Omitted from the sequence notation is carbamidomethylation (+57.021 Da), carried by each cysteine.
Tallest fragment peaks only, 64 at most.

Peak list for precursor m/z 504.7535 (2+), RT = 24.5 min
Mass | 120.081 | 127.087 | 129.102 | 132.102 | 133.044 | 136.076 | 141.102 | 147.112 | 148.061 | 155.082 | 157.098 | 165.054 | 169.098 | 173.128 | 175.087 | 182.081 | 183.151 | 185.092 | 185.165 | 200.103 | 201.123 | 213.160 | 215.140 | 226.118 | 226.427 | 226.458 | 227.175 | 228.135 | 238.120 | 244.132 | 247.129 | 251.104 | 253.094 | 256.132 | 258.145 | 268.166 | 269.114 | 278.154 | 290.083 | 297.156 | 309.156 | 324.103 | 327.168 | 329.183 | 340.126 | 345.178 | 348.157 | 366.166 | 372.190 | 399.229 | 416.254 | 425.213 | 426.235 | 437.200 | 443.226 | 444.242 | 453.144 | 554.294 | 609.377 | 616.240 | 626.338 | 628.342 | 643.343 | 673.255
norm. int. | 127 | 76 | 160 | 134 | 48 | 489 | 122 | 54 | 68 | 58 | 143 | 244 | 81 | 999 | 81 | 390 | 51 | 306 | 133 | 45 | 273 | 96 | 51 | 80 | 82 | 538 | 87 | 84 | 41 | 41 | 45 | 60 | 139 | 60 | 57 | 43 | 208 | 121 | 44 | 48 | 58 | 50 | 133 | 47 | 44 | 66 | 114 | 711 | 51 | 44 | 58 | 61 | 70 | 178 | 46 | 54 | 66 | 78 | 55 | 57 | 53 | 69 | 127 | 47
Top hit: SLGSVQAPSY
ID confidence: secure
Molecular formula: C44H69N11O16
Calculated monoisotopic mass: 1007.4924 Da
Precursor error: +0.1 ppm
Backbone bonds with an ion: 8 of 9
Order not fixed by the main ion series: S1-L2
Interpreted peaks:
- 182.08: y1
- 269.11: y2
- 366.17: y3
- 437.20: y4
- 201.12: b2
- 258.15: b3
- 345.18: b4
- 444.24: b5
- 643.34: b7
- 251.10: y2-H2O
- 348.16: y3-H2O
- 327.17: b4-H2O
- 426.24: b5-H2O
- 554.29: b6-H2O
- 173.13: a2
- 416.25: a5
- 141.10: internal AP-CO
- 157.10: internal PS-CO
- 169.10: internal AP
- 185.09: internal PS
- 200.10: internal QA
- 228.14: internal VQ
- 297.16: internal QAP
- 372.19: internal GSVQ
- 136.08: imm Y

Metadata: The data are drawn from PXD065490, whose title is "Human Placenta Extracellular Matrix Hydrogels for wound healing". The sample comes from Homo sapiens. Experimental condition: material: decellularized placental extracellular matrix. Proteins were proteolysed with trypsin. Data acquired on Orbitrap Exploris 480.